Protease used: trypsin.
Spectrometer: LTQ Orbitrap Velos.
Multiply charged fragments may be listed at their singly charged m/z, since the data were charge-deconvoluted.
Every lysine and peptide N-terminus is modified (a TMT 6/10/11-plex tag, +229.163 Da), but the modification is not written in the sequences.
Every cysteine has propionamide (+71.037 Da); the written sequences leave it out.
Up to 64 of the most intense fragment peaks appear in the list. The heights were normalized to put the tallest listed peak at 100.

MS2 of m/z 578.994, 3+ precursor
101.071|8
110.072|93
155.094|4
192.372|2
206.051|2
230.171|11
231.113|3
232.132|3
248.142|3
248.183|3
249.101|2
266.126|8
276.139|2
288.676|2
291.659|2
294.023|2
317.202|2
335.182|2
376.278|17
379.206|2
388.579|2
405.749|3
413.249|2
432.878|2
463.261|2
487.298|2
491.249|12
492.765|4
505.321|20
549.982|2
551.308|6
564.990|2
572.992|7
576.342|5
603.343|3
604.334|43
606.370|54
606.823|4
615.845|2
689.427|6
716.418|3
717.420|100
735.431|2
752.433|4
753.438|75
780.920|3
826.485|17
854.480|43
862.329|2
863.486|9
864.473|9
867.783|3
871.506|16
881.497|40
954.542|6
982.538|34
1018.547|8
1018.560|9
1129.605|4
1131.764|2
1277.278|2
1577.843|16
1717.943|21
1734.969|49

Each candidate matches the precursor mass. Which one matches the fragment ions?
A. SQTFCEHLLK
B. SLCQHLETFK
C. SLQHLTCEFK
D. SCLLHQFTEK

D, which is SCLLHQFTEK.

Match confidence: very strong
Peaks accounted for: {"101.071": "imm Q", "110.072": "imm H", "230.171": "whole tag", "266.126": "int HQ", "317.202": "b1", "376.278": "y1", "463.261": "a2", "491.249": "b2", "505.321": "y2", "572.992": "precursor-H2O 3+", "576.342": "a3", "604.334": "b3", "606.370": "y3", "606.823": "b8-H2O 2+", "689.427": "a4", "717.420": "b4", "735.431": "y4-H2O", "753.438": "y4", "826.485": "a5", "854.480": "b5", "863.486": "y5-H2O", "864.473": "y5-NH3", "881.497": "y5", "954.542": "a6", "982.538": "b6", "1018.547": "y6", "1129.605": "b7", "1734.969": "precursor"}